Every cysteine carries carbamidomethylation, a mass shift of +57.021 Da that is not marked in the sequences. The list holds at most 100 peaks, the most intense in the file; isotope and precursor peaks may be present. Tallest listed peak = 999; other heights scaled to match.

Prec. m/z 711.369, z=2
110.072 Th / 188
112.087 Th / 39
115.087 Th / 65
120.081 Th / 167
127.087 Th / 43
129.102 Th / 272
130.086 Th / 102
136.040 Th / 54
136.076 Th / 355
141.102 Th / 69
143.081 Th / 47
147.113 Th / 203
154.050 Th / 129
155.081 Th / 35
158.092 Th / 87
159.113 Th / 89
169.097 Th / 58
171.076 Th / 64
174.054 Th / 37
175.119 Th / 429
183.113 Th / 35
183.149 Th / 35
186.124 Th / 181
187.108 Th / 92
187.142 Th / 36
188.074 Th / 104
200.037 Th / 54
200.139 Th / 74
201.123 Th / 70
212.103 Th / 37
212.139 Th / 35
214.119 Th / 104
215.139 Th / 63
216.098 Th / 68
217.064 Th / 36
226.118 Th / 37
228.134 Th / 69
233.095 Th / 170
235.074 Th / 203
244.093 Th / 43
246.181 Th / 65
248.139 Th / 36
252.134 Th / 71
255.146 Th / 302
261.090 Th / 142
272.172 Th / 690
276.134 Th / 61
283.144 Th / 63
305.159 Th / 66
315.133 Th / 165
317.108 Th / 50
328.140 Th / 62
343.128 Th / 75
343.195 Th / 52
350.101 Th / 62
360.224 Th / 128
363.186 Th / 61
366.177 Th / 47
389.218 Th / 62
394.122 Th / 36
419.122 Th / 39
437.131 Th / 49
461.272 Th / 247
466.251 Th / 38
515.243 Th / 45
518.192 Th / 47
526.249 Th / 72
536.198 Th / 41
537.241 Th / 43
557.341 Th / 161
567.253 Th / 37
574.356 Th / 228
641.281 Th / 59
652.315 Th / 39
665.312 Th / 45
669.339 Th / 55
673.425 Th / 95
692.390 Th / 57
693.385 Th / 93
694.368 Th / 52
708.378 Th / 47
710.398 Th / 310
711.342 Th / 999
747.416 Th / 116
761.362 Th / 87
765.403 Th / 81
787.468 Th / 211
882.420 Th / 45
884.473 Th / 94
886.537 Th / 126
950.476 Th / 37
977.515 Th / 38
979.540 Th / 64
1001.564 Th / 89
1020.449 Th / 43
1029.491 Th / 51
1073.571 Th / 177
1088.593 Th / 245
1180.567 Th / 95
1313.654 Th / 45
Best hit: VSM(+15.99)SDVNVLTNVK (prob. 99%)
Intensity explained: 23%; Backbone bonds with an ion: 11 of 12; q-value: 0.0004
Peak annotations: 147.113 y1, 246.181 y2, 360.224 y3, 461.272 y4, 574.356 y5, 673.425 y6, 787.468 y7, 886.537 y8, 1001.564 y9, 1088.593 y10, 187.108 b2, 536.198 b5, 129.102 y1-18, 130.086 y1-17, 343.195 y3-17, 169.097 b2-18, 518.192 b5-18, 159.113 a2, 350.101 int. M(+15.99)SD, 437.131 int. SM(+15.99)SD

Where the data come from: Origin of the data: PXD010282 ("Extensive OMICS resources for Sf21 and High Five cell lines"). The study covers Spodoptera frugiperda and Trichoplusia ni. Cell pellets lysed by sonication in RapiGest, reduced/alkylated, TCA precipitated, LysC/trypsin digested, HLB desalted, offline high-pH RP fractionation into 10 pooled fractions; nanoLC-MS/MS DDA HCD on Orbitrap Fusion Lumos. The protein sample was treated with trypsin for digestion. Peaks come from MaxQuant's processed lists, in which most multiply charged fragments are given as 1+.